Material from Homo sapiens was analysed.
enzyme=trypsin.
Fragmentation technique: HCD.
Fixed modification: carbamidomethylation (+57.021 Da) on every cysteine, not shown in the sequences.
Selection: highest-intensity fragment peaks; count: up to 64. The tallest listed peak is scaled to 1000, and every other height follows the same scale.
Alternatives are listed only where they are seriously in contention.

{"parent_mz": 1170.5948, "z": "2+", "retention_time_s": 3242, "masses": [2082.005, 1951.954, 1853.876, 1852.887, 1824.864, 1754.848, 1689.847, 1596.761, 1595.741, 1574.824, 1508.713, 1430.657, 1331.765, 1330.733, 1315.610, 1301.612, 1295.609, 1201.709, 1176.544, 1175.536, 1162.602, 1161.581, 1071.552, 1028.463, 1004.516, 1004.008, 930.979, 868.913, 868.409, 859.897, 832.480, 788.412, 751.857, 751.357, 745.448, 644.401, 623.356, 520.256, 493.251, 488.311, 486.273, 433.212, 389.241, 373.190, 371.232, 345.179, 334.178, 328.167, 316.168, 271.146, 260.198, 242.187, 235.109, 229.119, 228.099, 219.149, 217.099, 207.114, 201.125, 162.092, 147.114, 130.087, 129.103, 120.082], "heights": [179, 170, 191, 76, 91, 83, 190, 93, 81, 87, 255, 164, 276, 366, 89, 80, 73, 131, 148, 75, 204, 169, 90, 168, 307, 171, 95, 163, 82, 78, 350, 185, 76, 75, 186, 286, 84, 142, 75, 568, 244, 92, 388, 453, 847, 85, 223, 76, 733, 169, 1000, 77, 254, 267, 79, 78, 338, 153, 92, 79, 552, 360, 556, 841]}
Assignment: FSVFGIDEDERNVSTGVVELK, very high
Modified residues: none | Chemical formula: C103H162N26O36 | Monoisotopic mass: 2339.1645 Da | Mass error: +4.5 ppm | Protein match: Synaptotagmin-12 (SYT12, Q8IV01) | Position in protein: 237-257 | Organism: Homo sapiens | Stretches of unproven order: F1-S2, F4-I6, E8-D9, N12-V13, G16-V17
Interpreted peaks: 120.08 F immonium | 129.10 y1-H2O | 130.09 y1-NH3 | 147.11 y1 | 201.13 internal ID-CO | 207.11 a2 | 217.10 b2-H2O | 229.12 internal ID | 235.11 b2 | 242.19 y2-H2O | 260.20 y2 | 316.17 b3-H2O | 334.18 b3 | 345.18 internal VSTG | 371.23 y3-H2O | 389.24 y3 | 433.21 internal FGID | 488.31 y4 | 520.26 b5-H2O | 644.40 y6 | 745.45 y7 | 832.48 y8 | 868.41 b16-H2O²⁺ | 868.91 b16-H2O²⁺ M+1 | 1004.01 y18²⁺ | 1004.52 y18²⁺ M+1 | 1161.58 precursor-H2O²⁺ | 1201.71 y11 | 1295.61 b11 | 1330.73 y12 | 1508.71 b13 | 1574.82 y14 | 1595.74 b14 | 1689.85 y15 | 1852.89 b17 | 1951.95 b18